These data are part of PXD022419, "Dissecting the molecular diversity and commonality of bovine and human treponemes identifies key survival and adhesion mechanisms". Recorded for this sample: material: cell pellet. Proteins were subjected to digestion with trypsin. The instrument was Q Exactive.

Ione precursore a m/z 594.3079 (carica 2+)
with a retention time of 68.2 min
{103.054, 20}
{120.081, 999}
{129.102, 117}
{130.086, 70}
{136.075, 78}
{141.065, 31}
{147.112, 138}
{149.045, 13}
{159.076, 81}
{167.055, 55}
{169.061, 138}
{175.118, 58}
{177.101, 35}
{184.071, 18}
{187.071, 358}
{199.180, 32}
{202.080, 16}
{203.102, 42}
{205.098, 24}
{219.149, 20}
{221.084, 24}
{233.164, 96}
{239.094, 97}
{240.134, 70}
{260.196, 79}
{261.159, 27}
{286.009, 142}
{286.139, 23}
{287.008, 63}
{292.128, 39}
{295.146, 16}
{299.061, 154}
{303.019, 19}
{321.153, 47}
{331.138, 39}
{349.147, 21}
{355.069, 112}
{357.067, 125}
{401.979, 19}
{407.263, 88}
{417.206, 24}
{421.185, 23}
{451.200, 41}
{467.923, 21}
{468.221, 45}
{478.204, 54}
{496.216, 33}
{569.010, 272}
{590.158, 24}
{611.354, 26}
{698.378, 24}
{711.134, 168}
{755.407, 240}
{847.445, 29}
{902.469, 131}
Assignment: EGVFGSGFFIK
Confidence: 99%
Molecular formula: C58H82N12O15
Mass error: -0.9 ppm
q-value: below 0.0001
Source protein: Uncharacterized protein (HMPREF9195_01399, A0AA87NSL4)
Stretches of unproven order: E1-G2, G7-F8
Matched peaks:
imm. F 120.081
y1-H2O 129.102
y1-NH3 130.086
y1 147.112
a2 159.076
b2-H2O 169.061
FG-CO internal 177.101
GSG-H2O internal 184.071
b2 187.071
GSG internal 202.080
FG internal 205.098
FI-CO internal 233.164
y2 260.196
FI internal 261.159
b3 286.139
FGS internal 292.128
FF internal 295.146
FGSG internal 349.147
y3 407.263
y5 611.354
y6 698.378
y7 755.407
y8 902.469